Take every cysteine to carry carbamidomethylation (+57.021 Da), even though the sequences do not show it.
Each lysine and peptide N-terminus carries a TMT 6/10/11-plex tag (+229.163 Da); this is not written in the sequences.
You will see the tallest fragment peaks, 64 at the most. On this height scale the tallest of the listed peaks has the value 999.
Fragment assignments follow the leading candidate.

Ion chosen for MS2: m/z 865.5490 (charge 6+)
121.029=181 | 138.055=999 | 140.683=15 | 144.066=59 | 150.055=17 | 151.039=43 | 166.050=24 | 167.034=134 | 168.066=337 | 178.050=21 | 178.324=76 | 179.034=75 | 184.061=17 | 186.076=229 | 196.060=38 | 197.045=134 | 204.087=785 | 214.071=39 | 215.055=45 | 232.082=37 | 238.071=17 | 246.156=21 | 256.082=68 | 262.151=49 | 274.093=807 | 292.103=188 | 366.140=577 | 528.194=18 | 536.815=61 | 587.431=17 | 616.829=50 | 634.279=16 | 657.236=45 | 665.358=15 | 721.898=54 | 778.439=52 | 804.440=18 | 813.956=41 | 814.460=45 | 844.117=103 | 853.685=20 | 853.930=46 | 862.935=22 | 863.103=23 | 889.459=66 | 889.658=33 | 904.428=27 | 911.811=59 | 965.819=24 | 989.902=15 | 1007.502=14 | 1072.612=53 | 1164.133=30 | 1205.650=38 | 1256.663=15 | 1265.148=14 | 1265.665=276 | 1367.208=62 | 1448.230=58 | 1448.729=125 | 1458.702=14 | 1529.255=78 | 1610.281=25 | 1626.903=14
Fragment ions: HexNAc fragment oxonium (138.055), HexNAc fragment oxonium (144.066), HexNAc-2H2O oxonium (168.066), HexNAc-H2O oxonium (186.076), HexNAc oxonium (204.087), y2 (262.151), NeuAc-H2O oxonium (274.093), NeuAc oxonium (292.103), HexHexNAc oxonium (366.140), Hex2HexNAc oxonium (528.194), b5++ (536.815), b1 (587.431), b6++ (616.829), HexHexNAcNeuAc oxonium (657.236), b7++ (665.358), b8++ (721.898), b9++ (778.439), b10++ (813.956), b10++ isotope (814.460), Y1+++ (844.117), Y2+++ (911.811), Y3+++ (965.819), b5 (1072.612), Y0++ (1164.133), Y1++ (1265.665), Y2++ (1367.208), Y3++ (1448.230), Y3++ isotope (1448.729), Y4++ (1529.255), Y5++ (1610.281), b10 (1626.903)
Candidate: KLCPDCPLLAPLN(+2861.00)DSR
Certainty: fairly confident
Competing matches: none
Molecular formula: C204[13C]8H349N33[15N]2O108S2; Monoisotopic mass: 5187.2544 Da; Precursor mass error: -0.8 ppm; Explained intensity: 79%; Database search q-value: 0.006; Protein's organism: Bos taurus; Precursor neutral mass: 5187.250 Da; Residues the ladder does not order: L2-D5, P11-D14, S15-R16

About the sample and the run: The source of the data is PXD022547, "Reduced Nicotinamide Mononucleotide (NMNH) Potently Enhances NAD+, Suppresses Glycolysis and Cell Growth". The sample was prepared from Homo sapiens. Experimental condition: material: cultured cells. The peptides come from proteins digested with trypsin. The instrument was Orbitrap Fusion Lumos, and the fragmentation method was HCD.